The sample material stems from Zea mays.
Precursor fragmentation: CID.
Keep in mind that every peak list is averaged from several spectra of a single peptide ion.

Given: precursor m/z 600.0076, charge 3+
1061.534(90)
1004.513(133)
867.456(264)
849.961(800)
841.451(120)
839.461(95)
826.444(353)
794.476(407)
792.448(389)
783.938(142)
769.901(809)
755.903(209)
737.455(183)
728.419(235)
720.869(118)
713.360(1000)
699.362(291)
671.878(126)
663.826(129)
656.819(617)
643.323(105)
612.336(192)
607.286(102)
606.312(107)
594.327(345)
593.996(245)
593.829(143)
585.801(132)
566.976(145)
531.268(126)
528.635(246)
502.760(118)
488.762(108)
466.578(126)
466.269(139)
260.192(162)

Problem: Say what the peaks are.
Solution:
260.192  y2
466.269  y8++
502.760  b9++
528.635  y14+++
531.268  b10++
566.976  y15+++
593.829  y11++
593.996  parent-H2O+++
594.327  parent-NH3+++
612.336  b5
656.819  b12++
671.878  y12++
713.360  b13++
728.419  y13++
737.455  y6
769.901  b14++
783.938  y14-NH3++
792.448  y14++
794.476  y7
826.444  b15++
839.461  a8
841.451  y15-NH3++
849.961  y15++
867.456  b8
1004.513  b9
1061.534  b10

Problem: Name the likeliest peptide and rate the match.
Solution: VDQLRPGTHGHNLILK
Estimated confidence: secure, 99%
Competing matches: nothing close